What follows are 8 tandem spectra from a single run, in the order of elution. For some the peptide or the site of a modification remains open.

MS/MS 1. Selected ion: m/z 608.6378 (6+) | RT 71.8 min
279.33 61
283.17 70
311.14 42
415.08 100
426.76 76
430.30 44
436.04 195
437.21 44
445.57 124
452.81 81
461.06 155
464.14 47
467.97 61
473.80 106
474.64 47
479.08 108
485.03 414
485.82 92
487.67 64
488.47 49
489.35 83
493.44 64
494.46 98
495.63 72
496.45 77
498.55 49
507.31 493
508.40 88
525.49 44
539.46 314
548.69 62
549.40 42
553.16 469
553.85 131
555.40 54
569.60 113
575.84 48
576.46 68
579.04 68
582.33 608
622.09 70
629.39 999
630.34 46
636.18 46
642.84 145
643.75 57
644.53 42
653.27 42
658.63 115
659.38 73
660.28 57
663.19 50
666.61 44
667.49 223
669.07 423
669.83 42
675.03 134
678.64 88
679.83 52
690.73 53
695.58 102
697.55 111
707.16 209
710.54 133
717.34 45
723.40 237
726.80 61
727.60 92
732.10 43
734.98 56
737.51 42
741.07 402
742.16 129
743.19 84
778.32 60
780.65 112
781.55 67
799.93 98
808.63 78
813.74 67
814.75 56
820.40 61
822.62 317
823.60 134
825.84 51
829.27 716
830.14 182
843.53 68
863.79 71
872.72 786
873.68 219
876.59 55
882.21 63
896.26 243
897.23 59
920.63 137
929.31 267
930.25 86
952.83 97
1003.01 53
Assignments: 496.45 (y4) | 710.54 (y6 +DV) | 920.63 (y8 +PL) | 461.06 (y8^2) | 678.64 (y12^2) | 707.16 (y13^2 +G) | 780.65 (y14^2 +F) | 829.27 (y15^2 +P) | 553.16 (y15^3) | 872.72 (y16^2 +S) | 582.33 (y16^3) | 929.31 (y17^2 +I) | 669.07 (y18^3 +F) | 723.40 (y19^3 +Y) | 279.33 (b2 +[Formyl]-HI) | 507.31 (b4 +ID) | 876.59 (b7 +NRV) | 667.49 (b10^2 +HC[Carbamidomethyl]C[Carbamidomethyl]) | 741.07 (b11^2 +F) | 822.62 (b12^2 +Y) | 896.26 (b13^2 +F) | 952.83 (b14^2 +I) | 489.35 (b4-18) | 508.40 (b4+i)
Proposed sequence: [Formyl]-HIIDNRVHC[Carbamidomethyl]C[Carbamidomethyl]FYFISPFGHGLKPLDVAFMK
Match confidence: moderate, 80%
Measured neutral mass: 3645.783 Da

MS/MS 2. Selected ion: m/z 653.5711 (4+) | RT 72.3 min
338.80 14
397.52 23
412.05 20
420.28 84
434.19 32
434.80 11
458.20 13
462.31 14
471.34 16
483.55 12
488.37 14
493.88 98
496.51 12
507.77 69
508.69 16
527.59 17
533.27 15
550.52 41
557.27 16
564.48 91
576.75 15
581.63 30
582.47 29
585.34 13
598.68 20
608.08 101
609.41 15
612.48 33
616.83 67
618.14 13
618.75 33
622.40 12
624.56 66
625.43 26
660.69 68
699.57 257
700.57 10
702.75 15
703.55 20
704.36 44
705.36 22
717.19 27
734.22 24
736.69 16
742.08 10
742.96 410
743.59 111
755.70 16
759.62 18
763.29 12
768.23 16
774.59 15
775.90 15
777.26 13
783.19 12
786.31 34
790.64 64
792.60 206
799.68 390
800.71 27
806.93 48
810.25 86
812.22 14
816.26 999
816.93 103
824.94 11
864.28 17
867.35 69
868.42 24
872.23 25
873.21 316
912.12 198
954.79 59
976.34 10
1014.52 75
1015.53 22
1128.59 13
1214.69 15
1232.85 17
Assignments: 564.48 (y5) | 699.57 (y13^2) | 742.96 (y14^2 +S) | 799.68 (y15^2 +I) | 873.21 (y16^2 +F) | 954.79 (y17^2 +Y) | 704.36 (b5) | 867.35 (b6 +Y) | 1014.52 (b7 +F) | 507.77 (b7^2) | 608.08 (b9^2 +IS) | 912.12 (b15^2) | 816.26 (b21^3) | 790.64 (y15-18^2) | 792.60 (y20^3 or b20^3) | 705.36 (b5+i) | 868.42 (b6+i) | 1015.53 (b7+i)
Proposed sequence: VHC[Carbamidomethyl]C[Carbamidomethyl]FYFISPFGHGLKPLDVAF
Match confidence: very strong, 99%
Explained intensity: 67%
Measured neutral mass: 2610.255 Da

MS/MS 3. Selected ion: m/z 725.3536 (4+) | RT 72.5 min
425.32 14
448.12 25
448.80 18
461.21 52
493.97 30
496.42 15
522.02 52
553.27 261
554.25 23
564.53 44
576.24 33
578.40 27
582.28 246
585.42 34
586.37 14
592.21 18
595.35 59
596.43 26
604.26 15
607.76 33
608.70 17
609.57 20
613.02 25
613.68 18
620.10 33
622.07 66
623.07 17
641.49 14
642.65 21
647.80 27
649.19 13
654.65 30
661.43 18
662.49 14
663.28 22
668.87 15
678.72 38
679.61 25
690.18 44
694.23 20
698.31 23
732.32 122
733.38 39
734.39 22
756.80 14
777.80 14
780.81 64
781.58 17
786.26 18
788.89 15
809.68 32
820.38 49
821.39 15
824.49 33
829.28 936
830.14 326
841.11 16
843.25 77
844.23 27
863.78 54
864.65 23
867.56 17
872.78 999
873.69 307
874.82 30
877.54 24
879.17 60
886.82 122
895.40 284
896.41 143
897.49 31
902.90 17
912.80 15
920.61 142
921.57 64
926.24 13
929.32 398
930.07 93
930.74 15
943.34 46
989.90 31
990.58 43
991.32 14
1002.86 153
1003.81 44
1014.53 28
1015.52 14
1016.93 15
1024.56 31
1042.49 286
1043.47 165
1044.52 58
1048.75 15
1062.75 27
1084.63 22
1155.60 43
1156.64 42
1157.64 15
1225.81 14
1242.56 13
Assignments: 595.35 (y5) | 920.61 (y8 +PLD) | 829.28 (y15^2) | 553.27 (y15^3) | 872.78 (y16^2 +S) | 582.28 (y16^3) | 929.32 (y17^2 +I) | 1002.86 (y18^2 +F) | 732.32 (b5) | 895.40 (b6 +Y) | 1042.49 (b7 +F) | 1155.60 (b8 +I) | 596.43 (y5+i) | 733.38 (b5+i) | 896.41 (b6+i) | 921.57 (y8+i) | 1043.47 (b7+i)
Proposed sequence: [Formyl]-VHC[Carbamidomethyl]C[Carbamidomethyl]FYFISPFGHGLKPLDVAFMK
Match confidence: strong, 85%
Explained intensity: 59%
Measured neutral mass: 2897.385 Da

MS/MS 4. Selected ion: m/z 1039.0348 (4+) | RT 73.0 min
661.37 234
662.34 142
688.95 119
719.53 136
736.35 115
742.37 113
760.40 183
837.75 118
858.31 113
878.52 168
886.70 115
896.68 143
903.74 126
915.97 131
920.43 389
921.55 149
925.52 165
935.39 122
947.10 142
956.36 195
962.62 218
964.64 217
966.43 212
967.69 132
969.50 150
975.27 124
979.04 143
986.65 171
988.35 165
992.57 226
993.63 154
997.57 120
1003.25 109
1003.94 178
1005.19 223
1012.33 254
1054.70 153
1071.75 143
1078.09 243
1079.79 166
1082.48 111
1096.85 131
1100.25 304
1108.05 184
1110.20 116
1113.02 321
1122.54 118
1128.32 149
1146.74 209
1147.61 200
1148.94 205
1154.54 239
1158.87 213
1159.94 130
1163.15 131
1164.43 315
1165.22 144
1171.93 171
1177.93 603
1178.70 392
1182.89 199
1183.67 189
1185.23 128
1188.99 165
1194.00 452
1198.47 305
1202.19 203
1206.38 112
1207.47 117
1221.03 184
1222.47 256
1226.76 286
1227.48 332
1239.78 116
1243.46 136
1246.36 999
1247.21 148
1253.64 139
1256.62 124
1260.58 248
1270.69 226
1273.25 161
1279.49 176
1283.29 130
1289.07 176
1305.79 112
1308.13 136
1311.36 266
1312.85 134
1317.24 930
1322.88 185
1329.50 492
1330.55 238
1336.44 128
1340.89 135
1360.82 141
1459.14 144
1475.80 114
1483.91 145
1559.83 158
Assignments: 661.37 (y7) | 760.40 (y8 +V) | 920.43 (y9 +C[Carbamidomethyl]) | 1146.74 (y11 +IL) | 1260.58 (y12 +N) | 1270.69 (b13) | 1113.02 (b22^2) | 1163.15 (b23^2 +T) | 1227.48 (b24^2 +Q) | 1329.50 (b26^2 +GF) | 1559.83 (b30^2) | 1164.43 (b33^3 +LC[Carbamidomethyl]V) | 921.55 (y9+i)
Proposed sequence: SLSLGGHVGFDSLPDQLVSKSVTQGFSFNILC[Carbamidomethyl]VGETGIGK isolated at M+2
Match confidence: strong, 90%
Explained intensity: 17%
Measured neutral mass: 4152.110 Da (M+2 peak)

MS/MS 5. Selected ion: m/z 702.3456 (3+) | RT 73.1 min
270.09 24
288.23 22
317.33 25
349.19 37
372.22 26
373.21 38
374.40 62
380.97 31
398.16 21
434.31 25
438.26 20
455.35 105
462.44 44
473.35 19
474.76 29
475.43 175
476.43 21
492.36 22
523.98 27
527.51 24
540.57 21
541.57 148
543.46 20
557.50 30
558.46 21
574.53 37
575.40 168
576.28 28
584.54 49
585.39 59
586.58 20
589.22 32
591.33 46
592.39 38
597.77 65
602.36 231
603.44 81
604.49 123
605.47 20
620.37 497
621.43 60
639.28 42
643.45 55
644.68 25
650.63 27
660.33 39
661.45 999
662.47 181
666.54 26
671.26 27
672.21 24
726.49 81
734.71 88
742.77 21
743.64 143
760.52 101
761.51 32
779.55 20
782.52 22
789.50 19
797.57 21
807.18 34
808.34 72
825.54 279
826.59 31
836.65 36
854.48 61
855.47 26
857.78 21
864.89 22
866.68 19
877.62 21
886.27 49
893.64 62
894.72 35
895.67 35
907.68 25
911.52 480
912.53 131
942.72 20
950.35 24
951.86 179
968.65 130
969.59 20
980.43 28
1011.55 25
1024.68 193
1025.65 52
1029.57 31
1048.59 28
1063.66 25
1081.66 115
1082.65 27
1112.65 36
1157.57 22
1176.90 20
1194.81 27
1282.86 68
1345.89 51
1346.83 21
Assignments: 317.33 (y3 +IGK) | 374.40 (y4 +G) | 475.43 (y5 +T) | 604.49 (y6 +E) | 661.45 (y7 +G) | 760.52 (y8 +V) | 911.52 (y9 +C[Trioxidation]) | 1024.68 (y10 +L) | 743.64 (y14^2) | 288.23 (b3 +SVT) | 473.35 (b5 +QG) | 620.37 (b6 +F) | 854.48 (b8 +SF) | 968.65 (b9 +N) | 1081.66 (b10 +I) | 541.57 (b10^2) | 1194.81 (b11 +L) | 951.86 (b18^2) | 643.45 (y7-18) | 734.71 (y14-18^2) | 455.35 (b5-18) | 602.36 (b6-18) | 1063.66 (b10-18) | 476.43 (y5+i) | 605.47 (y6+i) | 621.43 (b6+i) | 662.47 (y7+i) | 761.51 (y8+i) | 855.47 (b8+i) | 912.53 (y9+i) | 969.59 (b9+i) | 1025.65 (y10+i) | 1082.65 (b10+i)
Proposed sequence: SVTQGFSFNILC[Trioxidation]VGETGIGK
Match confidence: strong, 90%
Explained intensity: 64%
Measured neutral mass: 2104.015 Da

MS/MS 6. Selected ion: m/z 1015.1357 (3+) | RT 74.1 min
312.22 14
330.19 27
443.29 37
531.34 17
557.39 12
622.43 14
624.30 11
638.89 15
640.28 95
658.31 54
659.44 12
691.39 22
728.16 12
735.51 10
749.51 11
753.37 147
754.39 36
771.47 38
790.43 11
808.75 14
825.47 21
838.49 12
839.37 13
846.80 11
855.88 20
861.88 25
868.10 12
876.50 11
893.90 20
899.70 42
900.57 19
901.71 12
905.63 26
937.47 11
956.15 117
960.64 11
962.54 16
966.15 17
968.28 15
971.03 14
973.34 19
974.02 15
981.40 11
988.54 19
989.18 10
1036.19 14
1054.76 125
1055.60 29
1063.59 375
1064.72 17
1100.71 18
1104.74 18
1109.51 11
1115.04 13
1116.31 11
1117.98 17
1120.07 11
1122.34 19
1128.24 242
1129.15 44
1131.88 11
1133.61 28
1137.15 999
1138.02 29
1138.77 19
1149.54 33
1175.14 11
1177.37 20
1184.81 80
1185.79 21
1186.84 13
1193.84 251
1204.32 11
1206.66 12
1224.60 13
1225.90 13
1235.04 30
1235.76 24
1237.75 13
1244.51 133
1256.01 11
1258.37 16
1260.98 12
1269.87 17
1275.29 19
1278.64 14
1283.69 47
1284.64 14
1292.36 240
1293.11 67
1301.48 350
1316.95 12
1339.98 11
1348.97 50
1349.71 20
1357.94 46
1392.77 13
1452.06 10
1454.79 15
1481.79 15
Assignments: 691.39 (y5) | 1149.54 (y9) | 825.47 (y13^2) | 956.15 (y15^2 +NF) | 1063.59 (y17^2 +NT) | 1137.15 (y18^2 +F) | 1193.84 (y19^2 +L) | 1244.51 (y20^2 +T) | 1301.48 (y21^2 +N) | 1357.94 (y22^2 +I) | 905.63 (y22^3) | 330.19 (b3 +[Formyl]-STL) | 443.29 (b4 +I) | 658.31 (b6 +NT) | 771.47 (b7 +L) | 1133.61 (b10 +FNT) | 1054.76 (y17-18^2) | 1128.24 (y18-18^2) | 1184.81 (y19-18^2) | 1235.04 (y20-18^2) | 1292.36 (y21-18^2) | 753.37 (b7-18 or b13-18^2) | 659.44 (b6+i)
Proposed sequence: [Formyl]-STLINTLFNTNFEELESSHFC[Carbamidomethyl]PC[Carbamidomethyl]VR
Match confidence: moderate, 75%
Competing matches: S[Formyl]TLINTLFNTNFEELESSHFC[Carbamidomethyl]PC[Carbamidomethyl]VR, very weak, 5%; ST[Formyl]LINTLFNTNFEELESSHFC[Carbamidomethyl]PC[Carbamidomethyl]VR, very weak, 5%
The doubt is over which residue is modified.
Measured neutral mass: 3042.385 Da

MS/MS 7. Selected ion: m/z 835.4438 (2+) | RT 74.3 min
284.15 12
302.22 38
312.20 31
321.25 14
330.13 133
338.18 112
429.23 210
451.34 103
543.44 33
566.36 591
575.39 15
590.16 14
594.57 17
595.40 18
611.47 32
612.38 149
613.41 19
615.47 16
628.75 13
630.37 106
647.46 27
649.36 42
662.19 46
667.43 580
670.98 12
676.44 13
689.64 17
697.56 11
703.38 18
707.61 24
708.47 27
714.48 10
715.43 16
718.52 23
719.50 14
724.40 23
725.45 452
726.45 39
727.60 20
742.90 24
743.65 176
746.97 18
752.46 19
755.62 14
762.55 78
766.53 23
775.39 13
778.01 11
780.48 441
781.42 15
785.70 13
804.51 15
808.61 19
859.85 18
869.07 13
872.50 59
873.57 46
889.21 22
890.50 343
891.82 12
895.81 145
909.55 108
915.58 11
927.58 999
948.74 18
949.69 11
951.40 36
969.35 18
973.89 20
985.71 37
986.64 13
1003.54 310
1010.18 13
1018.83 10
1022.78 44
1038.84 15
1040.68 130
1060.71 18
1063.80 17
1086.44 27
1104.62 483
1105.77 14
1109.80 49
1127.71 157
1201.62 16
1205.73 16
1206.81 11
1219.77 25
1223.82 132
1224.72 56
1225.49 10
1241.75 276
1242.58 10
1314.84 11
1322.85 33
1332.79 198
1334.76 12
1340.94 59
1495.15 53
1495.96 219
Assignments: 338.18 (y2 +YR) | 451.34 (y3 +L) | 566.36 (y4 +D) | 667.43 (y5 +T) | 780.48 (y6 +L) | 927.58 (y7 +F) | 1040.68 (y8 +L) | 1127.71 (y9 +S) | 1241.75 (y10 +N) | 1340.94 (y11 +V) | 330.13 (b3 +[Formyl]-STL) | 429.23 (b4 +V) | 543.44 (b5 +N) | 630.37 (b6 +S) | 743.65 (b7 +L) | 890.50 (b8 +F) | 1003.54 (b9 +L) | 1104.62 (b10 +T) | 1219.77 (b11 +D) | 1332.79 (b12 +L) | 1495.96 (b13 +Y) | 649.36 (y5-18) | 762.55 (y6-18) | 909.55 (y7-18) | 1022.78 (y8-18) | 1109.80 (y9-18) | 1322.85 (y11-18) | 718.52 (y12-18^2) | 312.20 (b3-18) | 612.38 (b6-18) | 725.45 (b7-18) | 872.50 (b8-18) | 985.71 (b9-18) | 302.22 (a3) | 781.42 (y6+i) | 1105.77 (b10+i) | 1242.58 (y10+i)
Proposed sequence: [Formyl]-STLVNSLFLTDLYR
Match confidence: strong, 90%
Explained intensity: 83%
Measured neutral mass: 1668.873 Da

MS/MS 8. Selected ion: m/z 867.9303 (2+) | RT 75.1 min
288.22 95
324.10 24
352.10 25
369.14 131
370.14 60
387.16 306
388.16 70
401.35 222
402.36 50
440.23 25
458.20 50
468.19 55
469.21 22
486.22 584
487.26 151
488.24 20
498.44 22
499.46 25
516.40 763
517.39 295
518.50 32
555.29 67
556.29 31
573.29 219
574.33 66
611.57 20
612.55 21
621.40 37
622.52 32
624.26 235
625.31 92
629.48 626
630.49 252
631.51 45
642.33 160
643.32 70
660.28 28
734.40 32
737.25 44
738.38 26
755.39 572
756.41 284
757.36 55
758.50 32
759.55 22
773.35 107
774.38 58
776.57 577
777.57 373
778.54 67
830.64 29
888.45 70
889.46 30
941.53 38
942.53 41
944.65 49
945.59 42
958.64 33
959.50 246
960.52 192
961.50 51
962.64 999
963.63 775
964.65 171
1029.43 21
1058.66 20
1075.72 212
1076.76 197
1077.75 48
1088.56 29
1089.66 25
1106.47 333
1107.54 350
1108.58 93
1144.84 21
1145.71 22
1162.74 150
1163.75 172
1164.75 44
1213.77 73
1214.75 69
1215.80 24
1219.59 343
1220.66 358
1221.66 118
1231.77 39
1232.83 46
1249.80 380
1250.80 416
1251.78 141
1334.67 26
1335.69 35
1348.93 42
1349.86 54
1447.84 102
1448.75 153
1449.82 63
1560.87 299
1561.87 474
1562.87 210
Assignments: 288.22 (y2 +IR) | 401.35 (y3 +L) | 516.40 (y4 +D) | 629.48 (y5 +L) | 776.57 (y6 +F) | 962.64 (y8 +DA) | 1075.72 (y9 +L) | 1162.74 (y10 +S) | 1249.80 (y11 +S) | 1348.93 (y12 +V) | 387.16 (b3 +[Formyl]-NDE) | 486.22 (b4 +V) | 573.29 (b5 +S) | 660.28 (b6 +S) | 773.35 (b7 +L) | 888.45 (b8 +D) | 959.50 (b9 +A) | 1106.47 (b10 +F) | 1219.59 (b11 +L) | 1334.67 (b12 +D) | 1447.84 (b13 +L) | 1560.87 (b14 +I) | 498.44 (y4-18) | 499.46 (y4-17) | 830.64 (y7-17) | 944.65 (y8-18) | 1058.66 (y9-17) | 1145.71 (y10-17) | 1231.77 (y11-18) | 369.14 (b3-18) | 468.19 (b4-18) | 555.29 (b5-18) | 642.33 (b6-18) | 755.39 (b7-18) | 941.53 (b9-18) | 942.53 (b9-17) | 1088.56 (b10-18) | 458.20 (a4) | 388.16 (b3+i) | 402.36 (y3+i) | 487.26 (b4+i) | 517.39 (y4+i) | 574.33 (b5+i) | 630.49 (y5+i) | 774.38 (b7+i) | 777.57 (y6+i) | 889.46 (b8+i) | 960.52 (b9+i) | 963.63 (y8+i)
Proposed sequence: [Formyl]-NDEVSSLDAFLDLIR
Match confidence: weak, 60%
Measured neutral mass: 1733.846 Da

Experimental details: Sample source (organism): Rattus norvegicus. The peptides come from proteins digested with trypsin. Instrument for these spectra: LTQ Orbitrap Elite. The fragment scans are low resolution (about ±0.5 m/z).